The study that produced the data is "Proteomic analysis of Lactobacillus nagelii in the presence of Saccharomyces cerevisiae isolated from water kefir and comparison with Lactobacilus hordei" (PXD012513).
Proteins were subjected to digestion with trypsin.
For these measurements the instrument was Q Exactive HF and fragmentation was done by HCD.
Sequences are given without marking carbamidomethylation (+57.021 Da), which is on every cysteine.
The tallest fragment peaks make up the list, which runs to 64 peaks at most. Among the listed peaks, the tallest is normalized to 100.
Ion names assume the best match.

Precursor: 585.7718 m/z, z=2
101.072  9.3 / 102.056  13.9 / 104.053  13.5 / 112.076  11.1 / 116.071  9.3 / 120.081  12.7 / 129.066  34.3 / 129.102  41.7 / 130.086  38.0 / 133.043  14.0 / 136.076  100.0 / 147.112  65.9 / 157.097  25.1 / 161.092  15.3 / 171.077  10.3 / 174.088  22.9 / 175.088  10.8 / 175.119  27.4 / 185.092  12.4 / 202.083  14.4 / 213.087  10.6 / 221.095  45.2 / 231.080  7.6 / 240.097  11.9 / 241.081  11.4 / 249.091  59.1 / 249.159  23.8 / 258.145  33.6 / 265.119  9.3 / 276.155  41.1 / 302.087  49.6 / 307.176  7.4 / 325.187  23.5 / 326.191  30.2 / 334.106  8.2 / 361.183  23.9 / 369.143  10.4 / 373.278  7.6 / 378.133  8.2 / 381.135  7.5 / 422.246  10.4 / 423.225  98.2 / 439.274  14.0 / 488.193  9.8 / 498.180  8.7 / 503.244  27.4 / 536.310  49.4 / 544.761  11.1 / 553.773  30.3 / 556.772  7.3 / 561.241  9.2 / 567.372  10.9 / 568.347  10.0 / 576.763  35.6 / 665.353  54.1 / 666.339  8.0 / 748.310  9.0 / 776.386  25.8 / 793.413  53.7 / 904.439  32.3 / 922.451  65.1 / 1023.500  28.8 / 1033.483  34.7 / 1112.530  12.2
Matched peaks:
147.112,y_1+
276.155,y_2+
423.225,y_3+
536.310,y_4+
665.353,y_5+
793.413,y_6+
922.451,y_7+
1023.500,y_8+
249.091,b_2+
378.133,b_3+
129.102,y_1-H2O+
130.086,y_1-NH3+
258.145,y_2-H2O+
776.386,y_6-NH3+
904.439,y_7-H2O+
503.244,y_8-H2O++
185.092,b_2-CH4SO+
231.080,b_2-H2O+
221.095,a_2+
553.773,prec-CH4SO++
576.763,prec-H2O++
101.072,Imm-Q
102.056,Imm-E
104.053,Imm-M
120.081,Imm-F
Ranked matches:
1) M[+15.9949]TEQEIFEK	99%
Mods: oxidation on M1
Chemical formula: C50H79N11O19S
Theoretical neutral mass: 1169.5274 Da
Precursor mass error: +1.4 ppm
Bonds covered: 8 of 8
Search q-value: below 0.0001
Source protein: Acyl carrier protein (acpP, A0A3Q8CCP9)
Protein's organism: Liquorilactobacillus hordei
Precursor neutral mass: 1169.529 Da
Order not fixed by the main ion series: none